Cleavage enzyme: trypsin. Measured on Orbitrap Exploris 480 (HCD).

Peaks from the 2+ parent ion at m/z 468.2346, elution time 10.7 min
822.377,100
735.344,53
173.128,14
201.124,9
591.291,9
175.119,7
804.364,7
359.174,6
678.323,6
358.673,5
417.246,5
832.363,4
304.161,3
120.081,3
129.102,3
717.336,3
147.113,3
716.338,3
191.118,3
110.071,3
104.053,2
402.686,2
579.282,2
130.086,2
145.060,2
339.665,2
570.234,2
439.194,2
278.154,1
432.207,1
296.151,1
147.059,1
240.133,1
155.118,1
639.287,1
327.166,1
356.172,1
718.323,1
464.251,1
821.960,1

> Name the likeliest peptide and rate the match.
ISGSC(+71.04)IER
Estimated confidence: good
Other possibilities: n/a

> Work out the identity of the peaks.
  145.060 int. SG
  173.128 a2
  175.119 y1
  201.124 b2
  240.133 b3-H2O
  296.151 y4^2
  304.161 y2
  327.166 b4-H2O
  339.665 y5^2
  359.174 y6-H2O^2
  402.686 y7-H2O^2
  417.246 y3
  591.291 y4
  678.323 y5
  717.336 y6-H2O
  718.323 y6-NH3
  735.344 y6
  804.364 y7-H2O
  822.377 y7